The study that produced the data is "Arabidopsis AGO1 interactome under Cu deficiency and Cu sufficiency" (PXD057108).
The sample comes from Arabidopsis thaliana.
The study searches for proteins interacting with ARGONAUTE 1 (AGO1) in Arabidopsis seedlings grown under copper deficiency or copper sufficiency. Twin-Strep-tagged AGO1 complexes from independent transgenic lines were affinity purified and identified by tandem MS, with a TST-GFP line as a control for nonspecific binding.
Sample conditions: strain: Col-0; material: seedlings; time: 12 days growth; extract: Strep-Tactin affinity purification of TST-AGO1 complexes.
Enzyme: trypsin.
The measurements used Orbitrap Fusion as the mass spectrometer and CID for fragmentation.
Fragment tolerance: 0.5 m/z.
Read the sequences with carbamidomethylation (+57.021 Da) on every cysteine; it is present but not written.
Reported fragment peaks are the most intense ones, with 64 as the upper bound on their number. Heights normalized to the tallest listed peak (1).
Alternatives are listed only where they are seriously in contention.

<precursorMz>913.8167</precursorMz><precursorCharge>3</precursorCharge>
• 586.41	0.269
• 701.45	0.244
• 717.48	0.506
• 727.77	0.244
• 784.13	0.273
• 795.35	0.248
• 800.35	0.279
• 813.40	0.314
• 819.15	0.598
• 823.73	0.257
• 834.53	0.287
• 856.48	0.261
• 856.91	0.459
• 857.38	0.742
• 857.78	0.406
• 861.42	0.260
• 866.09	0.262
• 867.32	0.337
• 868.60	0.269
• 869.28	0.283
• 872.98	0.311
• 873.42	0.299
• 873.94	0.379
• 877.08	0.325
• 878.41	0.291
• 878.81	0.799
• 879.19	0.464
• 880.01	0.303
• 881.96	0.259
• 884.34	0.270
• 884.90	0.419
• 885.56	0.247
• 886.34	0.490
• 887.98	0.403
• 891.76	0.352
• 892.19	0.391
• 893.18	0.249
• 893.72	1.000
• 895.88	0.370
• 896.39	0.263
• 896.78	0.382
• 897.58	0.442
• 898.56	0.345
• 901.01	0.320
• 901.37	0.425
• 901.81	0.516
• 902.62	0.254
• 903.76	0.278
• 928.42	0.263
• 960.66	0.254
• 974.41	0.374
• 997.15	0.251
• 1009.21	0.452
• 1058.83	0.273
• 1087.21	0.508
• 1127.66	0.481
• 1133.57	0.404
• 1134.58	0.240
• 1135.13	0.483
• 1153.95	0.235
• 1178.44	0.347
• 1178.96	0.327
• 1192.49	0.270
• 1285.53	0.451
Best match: AVDVSDHTITLQLTGDLDKMVALQR, probability 0.90
PTMs: none
Molecular formula: C117H199N33O40S
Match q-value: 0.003
Precursor neutral mass: 2738.428 Da
Ions assigned: 586.41 y5 | 717.48 y6 | 857.38 y23^3 | 901.81 y16^2 | 960.66 y8 | 1178.44 y21^2 | 1285.53 y23^2